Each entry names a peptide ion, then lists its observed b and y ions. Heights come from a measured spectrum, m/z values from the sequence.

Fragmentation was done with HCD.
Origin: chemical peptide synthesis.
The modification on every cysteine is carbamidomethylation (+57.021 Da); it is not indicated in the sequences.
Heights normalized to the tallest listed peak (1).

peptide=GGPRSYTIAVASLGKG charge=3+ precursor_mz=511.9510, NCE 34
{115.050, 0.016} b2+
{131.081, 0.025} y3++
{204.134, 0.325} y2+
{261.156, 0.583} y3+
{360.177, 0.096} b7++
{368.204, 0.049} b4+
{374.240, 0.267} y4+
{416.719, 0.074} b8++
{452.238, 0.130} b9++
{461.272, 0.616} y5+
{532.309, 1.000} y6+
{618.299, 0.157} b6+
{631.377, 0.476} y7+
{702.414, 0.467} y8+
{719.347, 0.968} b7+
{815.499, 0.035} y9+
{832.431, 0.568} b8+
{903.468, 0.789} b9+
{1002.537, 0.055} b10+

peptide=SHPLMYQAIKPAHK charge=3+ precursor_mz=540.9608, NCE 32
{147.113, 0.093} y1+
{225.098, 1.000} b2+
{284.172, 0.066} y2+
{322.151, 0.012} b3+
{355.209, 0.016} y3+
{429.202, 0.006} b7++
{446.772, 0.011} y8++
{452.262, 0.272} y4+
{528.303, 0.026} y9++
{566.276, 0.064} b5+
{580.357, 0.124} y5+
{585.310, 0.018} b10++
{593.824, 0.059} y10++
{650.366, 0.045} y11++
{669.355, 0.007} b12++
{693.441, 0.084} y6+
{698.892, 0.338} y12++
{729.339, 0.028} b6+
{764.478, 0.133} y7+
{857.397, 0.017} b7+
{892.536, 0.056} y8+
{1041.519, 0.016} b9+
{1055.600, 0.098} y9+
{1169.614, 0.009} b10+
{1186.640, 0.076} y10+

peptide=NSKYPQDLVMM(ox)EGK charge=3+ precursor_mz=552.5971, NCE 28
{147.113, 0.342} y1+
{202.082, 0.153} b2+
{204.134, 0.199} y2+
{333.177, 0.153} y3+
{355.664, 0.268} y6++
{412.206, 0.095} y7++
{417.193, 0.181} b7++
{473.735, 0.069} b8++
{493.241, 0.249} b4+
{582.275, 0.240} y10++
{590.293, 0.113} b5+
{611.253, 0.913} y5+
{663.807, 0.123} y11++
{710.321, 1.000} y6+
{718.352, 0.122} b6+
{727.855, 0.216} y12++
{771.371, 0.310} y13++
{823.405, 0.236} y7+
{833.379, 0.386} b7+
{938.432, 0.357} y8+
{946.463, 0.143} b8+
{1163.543, 0.114} y10+

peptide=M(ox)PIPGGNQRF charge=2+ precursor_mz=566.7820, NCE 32
{166.086, 0.007} y1+
{245.095, 0.228} b2+
{322.187, 0.004} y2+
{358.180, 0.399} b3+
{388.196, 0.204} y7++
{444.738, 0.022} y8++
{450.246, 0.006} y3+
{455.232, 0.003} b4+
{484.243, 0.005} b9++
{493.264, 0.006} y9++
{512.254, 0.021} b5+
{564.289, 0.004} y4+
{569.275, 0.001} b6+
{621.310, 0.017} y5+
{678.332, 0.057} y6+
{775.385, 1.000} y7+
{888.469, 0.049} y8+
{985.521, 0.037} y9+

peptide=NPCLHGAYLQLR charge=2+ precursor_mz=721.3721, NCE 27
{175.119, 0.115} y1+
{212.103, 0.048} b2+
{288.203, 0.034} y2+
{372.134, 0.233} b3+
{416.262, 0.063} y3+
{479.267, 0.221} y8++
{485.218, 0.163} b4+
{529.346, 0.058} y4+
{535.809, 0.084} y9++
{615.824, 0.589} y10++
{622.277, 0.207} b5+
{664.351, 1.000} y11++
{679.298, 0.068} b6+
{692.409, 0.110} y5+
{750.335, 0.081} b7+
{763.446, 0.109} y6+
{820.468, 0.765} y7+
{913.398, 0.027} b8+
{957.526, 0.850} y8+
{1026.483, 0.035} b9+
{1070.611, 0.411} y9+
{1154.541, 0.051} b10+
{1230.641, 0.132} y10+
{1267.625, 0.018} b11+

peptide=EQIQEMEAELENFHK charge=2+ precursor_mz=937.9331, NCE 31
{147.113, 0.097} y1+
{258.108, 1.000} b2+
{284.172, 0.205} y2+
{371.193, 0.323} b3+
{431.240, 0.083} y3+
{499.251, 0.063} b4+
{545.283, 0.234} y4+
{628.294, 0.119} b5+
{674.326, 0.175} y5+
{688.811, 0.024} y11++
{752.840, 0.018} y12++
{759.334, 0.017} b6+
{787.410, 0.258} y6+
{809.383, 0.027} y13++
{916.452, 0.229} y7+
{987.489, 0.440} y8+
{1116.532, 0.343} y9+
{1247.573, 0.424} y10+
{1376.615, 0.276} y11+
{1504.674, 0.132} y12+
{1617.758, 0.066} y13+

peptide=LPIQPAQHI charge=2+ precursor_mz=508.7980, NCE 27
{132.102, 0.009} y1+
{211.144, 0.345} b2+
{269.161, 0.185} y2+
{283.158, 0.004} y5++
{324.228, 0.086} b3+
{347.188, 0.020} y6++
{397.219, 0.026} y3+
{403.730, 0.020} y7++
{443.251, 0.204} b8++
{452.256, 1.000} y8++
{468.257, 0.031} y4+
{549.340, 0.003} b5+
{565.309, 0.823} y5+
{620.377, 0.019} b6+
{693.368, 0.120} y6+
{748.435, 0.166} b7+
{806.452, 0.217} y7+
{885.494, 0.029} b8+
{903.505, 0.098} y8+